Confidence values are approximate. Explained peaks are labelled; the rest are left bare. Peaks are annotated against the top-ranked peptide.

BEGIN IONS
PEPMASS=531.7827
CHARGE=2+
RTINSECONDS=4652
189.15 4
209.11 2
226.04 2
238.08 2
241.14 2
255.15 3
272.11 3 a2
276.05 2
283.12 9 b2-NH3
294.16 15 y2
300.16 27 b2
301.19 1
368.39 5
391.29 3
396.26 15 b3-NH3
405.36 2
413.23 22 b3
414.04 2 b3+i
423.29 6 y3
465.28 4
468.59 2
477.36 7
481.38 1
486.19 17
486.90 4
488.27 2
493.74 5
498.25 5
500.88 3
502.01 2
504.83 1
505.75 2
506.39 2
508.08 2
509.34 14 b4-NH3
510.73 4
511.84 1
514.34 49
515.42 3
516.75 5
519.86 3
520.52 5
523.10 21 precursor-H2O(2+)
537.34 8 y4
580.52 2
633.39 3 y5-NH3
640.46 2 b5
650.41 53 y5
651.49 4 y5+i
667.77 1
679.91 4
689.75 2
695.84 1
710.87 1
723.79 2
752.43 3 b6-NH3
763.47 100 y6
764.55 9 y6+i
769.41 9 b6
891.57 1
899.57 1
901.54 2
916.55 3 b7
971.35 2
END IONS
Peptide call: (+57.02)-NQLINEFK, probability 75%

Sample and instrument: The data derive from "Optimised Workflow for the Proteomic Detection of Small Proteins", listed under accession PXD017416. Sample origin: Bacillus subtilis subsp. subtilis str. 168. The digesting enzyme was trypsin. The experiment used CID for fragmentation. Fragment tolerance: 0.5 m/z.